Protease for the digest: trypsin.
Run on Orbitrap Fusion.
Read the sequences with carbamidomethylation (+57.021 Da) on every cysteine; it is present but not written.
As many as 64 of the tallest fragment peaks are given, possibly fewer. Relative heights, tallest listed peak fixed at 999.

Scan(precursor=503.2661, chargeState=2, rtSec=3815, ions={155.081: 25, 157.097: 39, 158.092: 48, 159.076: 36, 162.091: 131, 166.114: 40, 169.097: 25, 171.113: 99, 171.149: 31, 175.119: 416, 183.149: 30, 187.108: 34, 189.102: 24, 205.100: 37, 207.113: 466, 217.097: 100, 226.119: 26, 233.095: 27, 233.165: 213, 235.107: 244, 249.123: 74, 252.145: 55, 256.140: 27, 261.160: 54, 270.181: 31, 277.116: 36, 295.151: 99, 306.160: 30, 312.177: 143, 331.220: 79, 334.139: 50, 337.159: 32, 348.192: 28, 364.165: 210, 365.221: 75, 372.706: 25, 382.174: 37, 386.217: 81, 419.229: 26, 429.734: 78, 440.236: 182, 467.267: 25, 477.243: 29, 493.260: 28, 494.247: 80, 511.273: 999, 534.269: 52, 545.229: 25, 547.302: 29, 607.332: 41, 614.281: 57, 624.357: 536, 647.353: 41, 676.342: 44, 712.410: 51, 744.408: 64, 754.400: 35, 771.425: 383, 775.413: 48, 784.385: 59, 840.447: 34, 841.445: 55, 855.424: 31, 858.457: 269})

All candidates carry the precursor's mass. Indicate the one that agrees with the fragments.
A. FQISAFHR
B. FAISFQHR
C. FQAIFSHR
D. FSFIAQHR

Candidate D. Matching b and y ions: 4 for A, 6 for B, 5 for C and 12 for D.

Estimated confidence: secure
Assignments: {"y1-NH3+": 158.092, "y1+": 175.119, "a2+": 207.113, "b2-H2O+": 217.097, "internal-FI-CO": 233.165, "b2+": 235.107, "y4++": 256.140, "internal-FI": 261.160, "y2-NH3+": 295.151, "y2+": 312.177, "internal-AQH": 337.159, "internal-SFI": 348.192, "b3-H2O+": 364.165, "b3+": 382.174, "y6++": 386.217, "internal-SFIA": 419.229, "y7++": 429.734, "y3+": 440.236, "y4-H2O+": 493.260, "y4-NH3+": 494.247, "y4+": 511.273, "y5-NH3+": 607.332, "y5+": 624.357, "b6-H2O+": 676.342, "y6-NH3+": 754.400, "y6+": 771.425, "y7-H2O+": 840.447, "y7+": 858.457}